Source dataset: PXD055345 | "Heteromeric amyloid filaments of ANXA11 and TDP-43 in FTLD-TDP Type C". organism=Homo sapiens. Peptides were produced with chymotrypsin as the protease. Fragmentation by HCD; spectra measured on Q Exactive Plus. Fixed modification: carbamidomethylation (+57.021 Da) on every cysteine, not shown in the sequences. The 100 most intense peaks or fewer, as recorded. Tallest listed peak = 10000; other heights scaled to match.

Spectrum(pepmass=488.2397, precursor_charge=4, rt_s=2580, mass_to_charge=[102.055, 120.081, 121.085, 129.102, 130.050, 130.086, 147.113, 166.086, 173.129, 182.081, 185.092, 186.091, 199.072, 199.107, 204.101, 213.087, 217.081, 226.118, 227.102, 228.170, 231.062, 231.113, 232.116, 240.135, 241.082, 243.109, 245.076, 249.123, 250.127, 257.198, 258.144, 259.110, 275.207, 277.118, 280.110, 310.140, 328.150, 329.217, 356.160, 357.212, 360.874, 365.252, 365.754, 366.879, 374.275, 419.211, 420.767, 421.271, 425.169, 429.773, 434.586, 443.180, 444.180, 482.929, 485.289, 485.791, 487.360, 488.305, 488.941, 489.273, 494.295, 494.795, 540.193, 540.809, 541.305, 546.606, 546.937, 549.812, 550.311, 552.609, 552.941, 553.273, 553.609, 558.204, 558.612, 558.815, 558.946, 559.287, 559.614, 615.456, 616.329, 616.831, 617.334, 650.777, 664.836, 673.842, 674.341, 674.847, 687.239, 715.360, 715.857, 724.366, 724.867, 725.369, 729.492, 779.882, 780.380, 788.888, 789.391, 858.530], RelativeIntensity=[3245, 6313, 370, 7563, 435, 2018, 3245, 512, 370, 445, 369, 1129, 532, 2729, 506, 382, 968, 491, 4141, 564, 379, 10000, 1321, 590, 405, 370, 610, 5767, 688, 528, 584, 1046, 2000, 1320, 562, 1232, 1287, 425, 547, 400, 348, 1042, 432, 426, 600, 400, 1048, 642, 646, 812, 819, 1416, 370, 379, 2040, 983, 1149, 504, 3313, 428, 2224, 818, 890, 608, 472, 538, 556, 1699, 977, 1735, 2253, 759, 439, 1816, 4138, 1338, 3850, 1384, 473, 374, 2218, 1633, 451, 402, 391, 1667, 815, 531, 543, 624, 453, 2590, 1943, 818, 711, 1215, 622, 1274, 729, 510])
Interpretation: EFPETDDEEENKLVKK (99%)
Mods: none; Calculated mass: 1948.9266 Da; Mass error: +1.6 ppm; Intensity explained: 69%; Taxon: Homo sapiens; Cleavage: one end was not made by the enzyme
What each peak is: a1 102.055; F immonium 120.081; F immonium isotope 121.085; y1-H2O 129.102; y1-NH3 130.086; y1 147.113; internal-TD-H2O 199.072; internal-PE-CO 199.107; internal-TD 217.081; internal-PE 227.102; internal-VK 228.170; internal-DD 231.062; internal-DE 245.076; a2 249.123; a2 isotope 250.127; y2-H2O 257.198; b2-H2O 259.110; y2 275.207; b2 277.118; internal-PET-H2O 310.140; internal-PET 328.150; b3-H2O 356.160; y6++ 365.252; y6++ isotope 365.754; y3 374.275; y14++++ 419.211; y7-H2O++ 420.767; y7-H2O++ isotope 421.271; y7++ 429.773; y8-H2O++ 485.289; y8-H2O++ isotope 485.791; y8++ 494.295; y8++ isotope 494.795; y9-H2O++ 549.812; y9-H2O++ isotope 550.311; internal-PETDD 558.204; y14+++ 558.612; y9++ 558.815; y14+++ isotope 558.946; y5 615.456; y10++ 616.329; y10++ isotope 616.831; y10++ 2nd isotope 617.334; y11-H2O++ 664.836; y11++ 673.842; y11++ isotope 674.341; y11++ 2nd isotope 674.847; y12-H2O++ 715.360; y12-H2O++ isotope 715.857; y12++ 724.366; y12++ isotope 724.867; y12++ 2nd isotope 725.369; y6 729.492; y13-H2O++ 779.882; y13-H2O++ isotope 780.380; y13++ 788.888; y13++ isotope 789.391